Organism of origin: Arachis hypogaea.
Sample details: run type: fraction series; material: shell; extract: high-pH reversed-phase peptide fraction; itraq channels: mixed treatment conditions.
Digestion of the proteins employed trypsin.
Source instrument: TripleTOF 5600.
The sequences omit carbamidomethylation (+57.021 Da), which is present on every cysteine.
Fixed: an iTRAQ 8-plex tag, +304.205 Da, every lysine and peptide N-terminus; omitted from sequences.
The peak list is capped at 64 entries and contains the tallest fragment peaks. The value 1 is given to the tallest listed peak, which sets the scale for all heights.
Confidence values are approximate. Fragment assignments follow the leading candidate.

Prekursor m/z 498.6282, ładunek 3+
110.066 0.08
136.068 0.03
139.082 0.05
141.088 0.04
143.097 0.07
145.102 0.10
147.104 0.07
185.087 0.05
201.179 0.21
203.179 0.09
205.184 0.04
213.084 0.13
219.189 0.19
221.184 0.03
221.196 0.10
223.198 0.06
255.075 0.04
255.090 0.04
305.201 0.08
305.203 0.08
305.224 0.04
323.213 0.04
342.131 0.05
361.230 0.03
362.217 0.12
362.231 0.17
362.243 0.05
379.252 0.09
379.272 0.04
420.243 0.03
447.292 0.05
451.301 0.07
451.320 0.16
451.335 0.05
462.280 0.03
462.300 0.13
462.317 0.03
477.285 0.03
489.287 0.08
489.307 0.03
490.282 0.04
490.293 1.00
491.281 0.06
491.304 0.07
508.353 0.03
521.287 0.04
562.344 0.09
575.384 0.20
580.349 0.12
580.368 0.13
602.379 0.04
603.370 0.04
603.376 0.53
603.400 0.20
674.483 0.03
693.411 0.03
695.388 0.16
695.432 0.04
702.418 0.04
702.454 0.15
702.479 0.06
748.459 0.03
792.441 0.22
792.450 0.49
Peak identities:
| m/z | ion |
|---|---|
| 342.131 | internal-PDE |
| 362.231 | b1 |
| 451.320 | y1 |
| 462.300 | a2 |
| 490.293 | b2 |
| 562.344 | y2-H2O |
| 575.384 | a3 |
| 580.368 | y2 |
| 603.376 | b3 |
| 695.388 | y3 |
| 702.454 | b4 |
| 792.441 | y4 |
Suggested sequence: GQLVPDEK, 99%
PTMs: only the fixed ones | Molecular formula: C52[13C]14H112N16[15N]2O20 | Monoisotopic mass: 1492.8711 Da | Mass error: -5.5 ppm | Explained intensity: 44% | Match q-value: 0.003